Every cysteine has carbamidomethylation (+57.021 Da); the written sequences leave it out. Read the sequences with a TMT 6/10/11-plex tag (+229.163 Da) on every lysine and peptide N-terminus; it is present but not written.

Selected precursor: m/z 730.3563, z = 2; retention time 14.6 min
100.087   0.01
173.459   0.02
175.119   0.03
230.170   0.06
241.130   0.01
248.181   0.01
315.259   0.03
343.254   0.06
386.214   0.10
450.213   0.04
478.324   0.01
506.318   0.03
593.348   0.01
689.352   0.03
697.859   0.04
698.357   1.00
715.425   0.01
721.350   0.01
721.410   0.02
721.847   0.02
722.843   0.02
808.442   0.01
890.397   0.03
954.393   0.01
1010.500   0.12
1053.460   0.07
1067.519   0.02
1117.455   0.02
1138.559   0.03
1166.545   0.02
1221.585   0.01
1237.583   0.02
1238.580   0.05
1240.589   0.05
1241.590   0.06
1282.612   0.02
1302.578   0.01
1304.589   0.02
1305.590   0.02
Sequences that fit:
1. LYSQSSDGAM(ox)R (prob. 99%)
Elemental formula: C57[13C]4H99N16[15N]O22S; Theoretical neutral mass: 1458.6976 Da; Mass error: +0.3 ppm; Backbone bonds with an ion: 9 of 10; Species: Homo sapiens; Precursor neutral mass: 1458.698 Da
What each peak is: 175.12 [y1+], 230.17 [tag ion], 315.26 [a1+], 343.25 [b1+], 386.21 [y4-CH4SO+], 450.21 [y4+], 478.32 [a2+], 506.32 [b2+], 593.35 [b3+], 698.36 [parent-CH4SO++], 721.35 [parent-H2O++], 721.41 [b4+], 721.85 [parent-NH3++], 808.44 [b5+], 890.40 [y9-CH4SO+], 954.39 [y9+], 1010.50 [b7+], 1053.46 [y10-CH4SO+], 1067.52 [b8+], 1117.46 [y10+], 1138.56 [b9+]

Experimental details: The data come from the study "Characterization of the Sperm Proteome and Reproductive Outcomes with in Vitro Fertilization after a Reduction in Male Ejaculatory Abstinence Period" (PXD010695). Taxonomy: Homo sapiens. Sample details: material: sperm from semen; clinical group: normal. Digest: trypsin. These are HCD spectra acquired on Orbitrap Fusion.